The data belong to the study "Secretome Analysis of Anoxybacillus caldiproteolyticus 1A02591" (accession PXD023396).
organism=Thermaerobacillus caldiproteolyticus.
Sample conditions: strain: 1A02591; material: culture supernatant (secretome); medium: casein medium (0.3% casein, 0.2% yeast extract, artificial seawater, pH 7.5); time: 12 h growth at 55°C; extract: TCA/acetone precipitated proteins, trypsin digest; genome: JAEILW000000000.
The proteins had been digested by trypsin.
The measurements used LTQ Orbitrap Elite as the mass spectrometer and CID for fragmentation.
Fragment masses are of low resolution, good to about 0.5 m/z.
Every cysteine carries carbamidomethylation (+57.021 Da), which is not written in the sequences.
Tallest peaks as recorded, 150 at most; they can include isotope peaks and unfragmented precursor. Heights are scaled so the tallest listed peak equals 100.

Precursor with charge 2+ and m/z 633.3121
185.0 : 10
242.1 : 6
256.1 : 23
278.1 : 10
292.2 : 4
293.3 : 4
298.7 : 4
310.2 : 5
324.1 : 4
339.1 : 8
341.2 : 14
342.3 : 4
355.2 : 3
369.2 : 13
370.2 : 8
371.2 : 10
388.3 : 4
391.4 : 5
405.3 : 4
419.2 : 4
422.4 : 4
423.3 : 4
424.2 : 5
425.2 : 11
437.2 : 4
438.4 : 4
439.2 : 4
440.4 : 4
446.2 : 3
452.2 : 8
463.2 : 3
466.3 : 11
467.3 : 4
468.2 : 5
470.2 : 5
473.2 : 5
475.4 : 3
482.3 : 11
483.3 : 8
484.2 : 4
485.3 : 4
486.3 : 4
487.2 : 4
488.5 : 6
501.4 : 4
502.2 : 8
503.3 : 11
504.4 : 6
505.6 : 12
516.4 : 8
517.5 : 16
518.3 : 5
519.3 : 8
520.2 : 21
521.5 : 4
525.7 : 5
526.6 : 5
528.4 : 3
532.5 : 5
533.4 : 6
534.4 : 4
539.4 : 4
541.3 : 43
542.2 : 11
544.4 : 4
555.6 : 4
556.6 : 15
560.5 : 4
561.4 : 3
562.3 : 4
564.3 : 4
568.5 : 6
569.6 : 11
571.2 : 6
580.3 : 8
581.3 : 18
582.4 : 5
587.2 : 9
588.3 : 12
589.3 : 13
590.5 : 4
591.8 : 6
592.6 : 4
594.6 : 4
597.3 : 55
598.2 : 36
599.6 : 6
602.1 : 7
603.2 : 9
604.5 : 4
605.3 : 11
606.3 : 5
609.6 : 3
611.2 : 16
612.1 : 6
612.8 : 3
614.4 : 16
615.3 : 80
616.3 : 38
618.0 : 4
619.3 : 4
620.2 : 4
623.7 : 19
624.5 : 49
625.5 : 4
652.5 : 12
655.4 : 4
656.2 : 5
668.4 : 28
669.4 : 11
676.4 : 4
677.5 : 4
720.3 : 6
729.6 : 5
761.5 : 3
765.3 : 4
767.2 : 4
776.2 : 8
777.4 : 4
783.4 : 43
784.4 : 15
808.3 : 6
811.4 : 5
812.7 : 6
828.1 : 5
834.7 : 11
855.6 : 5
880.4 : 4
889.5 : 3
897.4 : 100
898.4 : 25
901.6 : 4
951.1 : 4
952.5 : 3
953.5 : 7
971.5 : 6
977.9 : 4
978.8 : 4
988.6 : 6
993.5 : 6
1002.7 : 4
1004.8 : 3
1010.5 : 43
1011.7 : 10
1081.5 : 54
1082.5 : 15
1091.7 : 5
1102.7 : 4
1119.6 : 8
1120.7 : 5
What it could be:
#1 ALALNDADGFMK (high)
Formula: C55H88N14O18S; Calculated mass: 1264.6122 Da; Error: -2.0 ppm; Intensity explained: 43%; From protein: Dihydrolipoyl dehydrogenase (HNR31_000918, A0A7W0BXL3); Protein positions: 388-399; Taxon: Thermaerobacillus caldiproteolyticus; Precursor neutral mass: 1264.610 Da
Ions assigned: b2 185.0; b3 256.1; y2 278.1; a4 341.2; b4 369.2; y3 425.2; b5-NH3 466.3; b5-NH3 iso1 467.3; y4 482.3; y10++ 541.3; b6-NH3 581.3; b6-NH3 iso1 582.4; y5 597.3; prec-H2O++ 624.5; y6 668.4; b7 669.4; y7 783.4; b8 784.4; y8 897.4; y8 iso1 898.4; b10-NH3 971.5; b10 988.6; y9 1010.5; y9 iso1 1011.7; y10 1081.5; y10 iso1 1082.5; b11 1119.6; b11 iso1 1120.7